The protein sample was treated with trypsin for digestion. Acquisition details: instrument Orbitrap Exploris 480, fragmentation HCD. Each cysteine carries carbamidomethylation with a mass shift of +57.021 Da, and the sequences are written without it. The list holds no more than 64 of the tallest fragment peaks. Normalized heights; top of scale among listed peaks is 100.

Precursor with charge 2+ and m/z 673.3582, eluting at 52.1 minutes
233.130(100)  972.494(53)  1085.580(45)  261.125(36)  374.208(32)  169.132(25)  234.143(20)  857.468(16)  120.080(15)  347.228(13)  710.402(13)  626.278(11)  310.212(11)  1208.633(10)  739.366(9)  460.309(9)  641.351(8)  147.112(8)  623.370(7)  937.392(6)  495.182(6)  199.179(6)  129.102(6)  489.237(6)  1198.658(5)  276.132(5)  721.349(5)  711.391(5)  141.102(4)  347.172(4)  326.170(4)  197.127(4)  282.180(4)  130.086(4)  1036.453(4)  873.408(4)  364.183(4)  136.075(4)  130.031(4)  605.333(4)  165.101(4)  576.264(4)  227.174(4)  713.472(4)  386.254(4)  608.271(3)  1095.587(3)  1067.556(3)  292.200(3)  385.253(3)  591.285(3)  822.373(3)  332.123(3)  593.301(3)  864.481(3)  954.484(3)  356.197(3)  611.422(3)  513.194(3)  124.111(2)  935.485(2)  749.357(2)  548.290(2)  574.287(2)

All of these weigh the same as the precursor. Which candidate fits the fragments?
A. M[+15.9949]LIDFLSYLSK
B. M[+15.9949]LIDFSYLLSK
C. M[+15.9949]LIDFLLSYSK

Final answer: B, M[+15.9949]LIDFSYLLSK. Matching the b and y ions to the spectrum gives 11 for A, 13 for B and 10 for C.

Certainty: 0.99
Labelled peaks:
- 120.080: imm. F
- 129.102: y1-H2O+
- 130.086: y1-NH3+
- 136.075: imm. Y
- 147.112: y1+
- 197.127: b2-CH4SO+
- 199.179: LI-CO internal
- 227.174: LI internal
- 233.130: a2+
- 234.143: y2+
- 261.125: b2+
- 310.212: b3-CH4SO+
- 347.228: y3+
- 356.197: b3-H2O+
- 364.183: SYL internal
- 374.208: b3+
- 460.309: y4+
- 489.237: b4+
- 513.194: DFSY internal
- 623.370: y5+
- 641.351: parent-CH4SO++
- 710.402: y6+
- 857.468: y7+
- 935.485: b8-CH4SO+
- 954.484: y8-H2O+
- 972.494: y8+
- 1067.556: y9-H2O+
- 1085.580: y9+
- 1198.658: y10+